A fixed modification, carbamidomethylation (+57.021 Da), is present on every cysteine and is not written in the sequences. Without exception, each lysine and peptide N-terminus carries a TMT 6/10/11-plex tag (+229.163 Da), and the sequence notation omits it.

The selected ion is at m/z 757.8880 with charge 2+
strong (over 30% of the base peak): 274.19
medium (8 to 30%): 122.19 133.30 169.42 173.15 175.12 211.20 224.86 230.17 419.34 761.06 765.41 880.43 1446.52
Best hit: SEYGVDVFDVR 0.90
Calculated mass: 1513.7616 Da
Share of listed intensity explained: 62%
Bond coverage: 4 of 10
Protein: Serine/threonine-protein kinase MRCK beta (CDC42BPB, Q9Y5S2)
Organism: Homo sapiens
Peptide ends: one end was not made by the enzyme
Stretches of unproven order: S1-V5, V7-D9
Annotated peaks: {"y1+": 175.12, "intact tag": 230.17, "y2+": 274.19, "b5+": 765.41, "b6+": 880.43}

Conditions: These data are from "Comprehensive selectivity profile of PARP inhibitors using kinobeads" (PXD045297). The sample derives from Homo sapiens. Conditions of this sample: material: lysate mix of HEK293, K-562, HepG2 cells and placenta; method: kinobeads pull-down, TMT labelled. Digested with trypsin.